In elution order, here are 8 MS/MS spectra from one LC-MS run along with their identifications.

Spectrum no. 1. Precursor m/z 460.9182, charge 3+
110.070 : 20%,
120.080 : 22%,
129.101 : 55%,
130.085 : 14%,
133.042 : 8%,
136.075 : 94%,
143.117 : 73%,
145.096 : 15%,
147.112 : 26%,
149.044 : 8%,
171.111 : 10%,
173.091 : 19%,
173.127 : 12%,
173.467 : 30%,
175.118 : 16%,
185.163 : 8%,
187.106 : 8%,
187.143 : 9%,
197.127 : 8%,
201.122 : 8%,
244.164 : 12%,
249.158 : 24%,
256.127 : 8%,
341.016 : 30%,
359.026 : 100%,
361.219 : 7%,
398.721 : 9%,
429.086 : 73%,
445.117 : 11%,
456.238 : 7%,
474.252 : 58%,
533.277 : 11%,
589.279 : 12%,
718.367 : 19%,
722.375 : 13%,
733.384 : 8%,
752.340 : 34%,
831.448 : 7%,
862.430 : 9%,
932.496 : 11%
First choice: YLTATLAQEKDK
Reliability: 0.90
PTMs: none
Backbone bonds with an ion: 4 of 11
Measured neutral mass: 1379.733 Da
Order not fixed by the main ion series: Y1-A4, A7-D11
Labelled peaks:
  136.075 Imm-Y
  129.101 y1-H2O
  147.112 y1
  249.158 a2
  718.367 y6
  130.085 y1-NH3
  932.496 y8
  187.106 y3-NH3++
  831.448 y7

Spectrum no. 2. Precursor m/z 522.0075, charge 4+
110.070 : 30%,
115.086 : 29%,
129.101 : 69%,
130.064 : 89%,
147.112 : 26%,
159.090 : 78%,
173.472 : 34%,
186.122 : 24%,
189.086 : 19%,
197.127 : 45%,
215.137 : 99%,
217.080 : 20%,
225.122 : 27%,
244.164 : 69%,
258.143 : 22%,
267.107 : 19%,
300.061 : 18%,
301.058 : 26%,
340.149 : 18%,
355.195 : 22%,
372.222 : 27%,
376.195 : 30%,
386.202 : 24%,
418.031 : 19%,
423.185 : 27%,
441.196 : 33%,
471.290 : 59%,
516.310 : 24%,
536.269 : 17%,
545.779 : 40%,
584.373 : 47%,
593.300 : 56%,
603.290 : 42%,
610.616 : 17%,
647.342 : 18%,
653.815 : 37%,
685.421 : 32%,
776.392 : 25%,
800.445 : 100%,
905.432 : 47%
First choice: AAIHEAWTDGKEEMLQQK
Reliability: 0.99
PTMs: none
Backbone bonds with an ion: 9 of 17
Measured neutral mass: 2084.001 Da
Order not fixed by the main ion series: A1-I3, H4-A6, G10-K11, E13-M14, L15-Q17
Labelled peaks:
  159.090 Imm-W
  129.101 y1-H2O
  593.300 b6
  905.432 y7
  603.290 y10++
  545.779 y9++
  653.815 y11++
  110.070 Imm-H
  115.086 a2
  147.112 y1
  776.392 y6
  516.310 y4
  386.202 y3-NH3
  258.143 y2-NH3
  610.616 y15+++
Further peaks fit a co-eluting peptide: EIDTLVQPK (2+, m/z 521.79): y2 244.164, y3 372.222, y4 471.290, y5 584.373, y6 685.421, y7 800.445

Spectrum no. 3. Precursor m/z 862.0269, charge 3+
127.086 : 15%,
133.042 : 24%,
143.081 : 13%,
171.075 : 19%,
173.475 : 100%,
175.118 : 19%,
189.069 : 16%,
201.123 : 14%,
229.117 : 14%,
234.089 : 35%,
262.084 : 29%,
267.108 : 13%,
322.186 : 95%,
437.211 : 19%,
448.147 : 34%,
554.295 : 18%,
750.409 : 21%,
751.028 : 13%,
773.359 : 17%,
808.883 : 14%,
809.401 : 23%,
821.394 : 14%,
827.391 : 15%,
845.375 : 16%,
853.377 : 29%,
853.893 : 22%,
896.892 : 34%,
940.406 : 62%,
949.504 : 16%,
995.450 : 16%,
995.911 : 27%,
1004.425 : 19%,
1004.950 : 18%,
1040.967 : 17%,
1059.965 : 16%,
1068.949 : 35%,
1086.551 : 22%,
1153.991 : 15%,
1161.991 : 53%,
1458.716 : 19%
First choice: C[+57.0215]TGEEQSSC[+57.0215]GGESEHAQTLVDFR
Reliability: 0.99
PTMs: carbamidomethylation on C1 and carbamidomethylation on C9
Backbone bonds with an ion: 13 of 22
Measured neutral mass: 2583.059 Da
Order not fixed by the main ion series: C1-T2, G3-E4, G10-E14, A16-Q17, T18-V20
Labelled peaks:
  322.186 y2
  940.406 y17++
  1161.991 y21++
  1068.949 y19++
  234.089 a2
  448.147 b4
  896.892 y16++
  853.377 y15++
  262.084 b2
  995.911 y18-NH3++
  133.042 a1
  1086.551 y9
  750.409 y6
  1004.425 y18++
  437.211 y3
  175.118 y1
  773.359 y14++
  949.504 y8
  1059.965 y19-H2O++
  267.108 int. EH

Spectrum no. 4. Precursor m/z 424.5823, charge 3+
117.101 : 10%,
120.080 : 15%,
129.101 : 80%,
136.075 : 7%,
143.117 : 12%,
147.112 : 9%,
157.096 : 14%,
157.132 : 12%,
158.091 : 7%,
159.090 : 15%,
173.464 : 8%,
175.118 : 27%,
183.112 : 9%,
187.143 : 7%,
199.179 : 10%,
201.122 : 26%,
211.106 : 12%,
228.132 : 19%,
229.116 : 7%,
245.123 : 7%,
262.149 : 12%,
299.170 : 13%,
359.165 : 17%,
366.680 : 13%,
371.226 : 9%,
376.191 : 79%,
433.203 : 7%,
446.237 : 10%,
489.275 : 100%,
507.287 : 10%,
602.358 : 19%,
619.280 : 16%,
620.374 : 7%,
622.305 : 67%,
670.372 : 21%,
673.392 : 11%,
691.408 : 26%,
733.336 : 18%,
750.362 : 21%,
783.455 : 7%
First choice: LKEVEALLNSR
Reliability: 0.98
PTMs: none
Backbone bonds with an ion: 7 of 10
Measured neutral mass: 1270.725 Da
Order not fixed by the main ion series: L1-E3, V4-E5
Labelled peaks:
  489.275 y4
  376.191 y3
  175.118 y1
  670.372 b6
  602.358 y5
  359.165 y3-NH3
  262.149 y2
  673.392 y6
  371.226 b3
  158.091 y1-NH3
  783.455 b7
  245.123 y2-NH3

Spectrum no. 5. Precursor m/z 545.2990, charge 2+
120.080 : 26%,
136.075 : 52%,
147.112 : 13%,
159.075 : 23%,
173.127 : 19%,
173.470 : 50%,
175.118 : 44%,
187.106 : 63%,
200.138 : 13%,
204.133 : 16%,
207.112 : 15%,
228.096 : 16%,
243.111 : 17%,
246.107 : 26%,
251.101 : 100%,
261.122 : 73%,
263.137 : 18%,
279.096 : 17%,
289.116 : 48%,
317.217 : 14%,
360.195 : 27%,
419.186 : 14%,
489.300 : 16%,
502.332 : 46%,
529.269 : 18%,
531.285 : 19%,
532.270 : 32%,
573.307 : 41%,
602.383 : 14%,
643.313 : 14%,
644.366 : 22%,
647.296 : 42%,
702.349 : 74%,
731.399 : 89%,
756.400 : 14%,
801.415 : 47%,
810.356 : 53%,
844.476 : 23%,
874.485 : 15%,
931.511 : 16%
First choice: TGSLSLNELR
Reliability: 0.99
PTMs: none
Backbone bonds with an ion: 6 of 9
Measured neutral mass: 1088.583 Da
Order not fixed by the main ion series: T1-G2, N7-L9
Labelled peaks:
  731.399 y6
  175.118 y1
  246.107 b3
  844.476 y7
  159.075 b2
  644.366 y5
  531.285 y4
  931.511 y8
  228.096 b3-H2O
Further peaks fit a co-eluting peptide: DYYDIEDR (2+, m/z 544.73): b2 279.096, y3 419.186, y4 532.270, y5 647.296, y6 810.356

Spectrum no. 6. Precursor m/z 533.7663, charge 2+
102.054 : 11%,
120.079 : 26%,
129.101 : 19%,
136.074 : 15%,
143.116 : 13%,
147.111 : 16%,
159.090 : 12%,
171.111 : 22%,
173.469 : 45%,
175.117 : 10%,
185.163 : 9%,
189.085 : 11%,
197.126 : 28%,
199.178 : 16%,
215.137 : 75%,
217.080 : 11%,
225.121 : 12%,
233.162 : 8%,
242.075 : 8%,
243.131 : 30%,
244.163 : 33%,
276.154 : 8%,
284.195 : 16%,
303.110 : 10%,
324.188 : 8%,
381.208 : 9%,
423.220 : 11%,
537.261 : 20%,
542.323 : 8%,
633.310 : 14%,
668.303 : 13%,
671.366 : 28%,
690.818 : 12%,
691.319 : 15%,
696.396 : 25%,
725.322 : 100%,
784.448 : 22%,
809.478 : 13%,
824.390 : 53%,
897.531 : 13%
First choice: ELVGMNFEK
Reliability: 0.99
PTMs: none
Backbone bonds with an ion: 7 of 8
Measured neutral mass: 1065.518 Da
Order not fixed by the main ion series: E1-L2
Labelled peaks:
  725.322 y6
  215.137 a2
  824.390 y7
  243.131 b2
  120.079 Imm-F
  537.261 y4
  129.101 y1-H2O
  147.111 y1
  668.303 y5
  225.121 b2-H2O
  423.220 y3
  102.054 a1
  303.110 int. GMN
  381.208 b4-H2O
  276.154 y2
  324.188 b3-H2O

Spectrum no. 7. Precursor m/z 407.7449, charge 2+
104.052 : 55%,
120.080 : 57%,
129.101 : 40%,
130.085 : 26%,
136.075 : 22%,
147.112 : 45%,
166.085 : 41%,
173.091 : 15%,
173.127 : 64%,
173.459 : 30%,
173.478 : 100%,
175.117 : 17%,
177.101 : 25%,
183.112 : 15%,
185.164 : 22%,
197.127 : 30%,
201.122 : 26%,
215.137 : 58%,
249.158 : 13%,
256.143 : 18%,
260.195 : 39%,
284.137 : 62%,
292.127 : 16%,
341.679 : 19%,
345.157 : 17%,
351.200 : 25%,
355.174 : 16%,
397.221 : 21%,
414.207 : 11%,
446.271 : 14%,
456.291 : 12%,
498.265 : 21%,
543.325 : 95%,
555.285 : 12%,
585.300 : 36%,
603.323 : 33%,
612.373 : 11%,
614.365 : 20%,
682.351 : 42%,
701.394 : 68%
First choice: ISAPWLK
Reliability: 0.99
PTMs: none
Backbone bonds with an ion: 6 of 6
Measured neutral mass: 813.475 Da
Order not fixed by the main ion series: none
Labelled peaks:
  543.325 y4
  701.394 y6
  173.127 a2
  147.112 y1
  129.101 y1-H2O
  260.195 y2
  130.085 y1-NH3
  201.122 b2
  351.200 y6++
  397.221 int. PWL
  614.365 y5
  355.174 int. APW
  183.112 b2-H2O
  446.271 y3
  555.285 b5

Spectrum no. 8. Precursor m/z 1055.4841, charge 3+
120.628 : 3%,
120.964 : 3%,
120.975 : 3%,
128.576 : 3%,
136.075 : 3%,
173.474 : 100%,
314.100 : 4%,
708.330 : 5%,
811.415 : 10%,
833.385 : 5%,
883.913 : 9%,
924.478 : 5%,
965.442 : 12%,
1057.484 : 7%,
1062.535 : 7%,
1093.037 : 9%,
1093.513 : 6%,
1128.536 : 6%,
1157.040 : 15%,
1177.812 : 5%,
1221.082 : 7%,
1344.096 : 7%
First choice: YTSQDEQGAAAIYTTQMDEHLGGSAVQHR
Reliability: 0.90
PTMs: none
Backbone bonds with an ion: 8 of 28
Measured neutral mass: 3163.430 Da
Order not fixed by the main ion series: Y1-E6, A10-I12, T15-L21, G22-R29
Labelled peaks:
  1157.040 y22++
  965.442 y17++
  811.415 y8
  883.913 y16++
  1093.037 y20++
  1221.082 y23++
  1128.536 y21++
  833.385 y15++
  136.075 Imm-Y

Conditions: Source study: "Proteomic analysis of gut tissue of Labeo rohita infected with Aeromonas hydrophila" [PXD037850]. This one is from Labeo rohita. Enzyme: trypsin. Data were collected with HCD fragmentation on Orbitrap Fusion.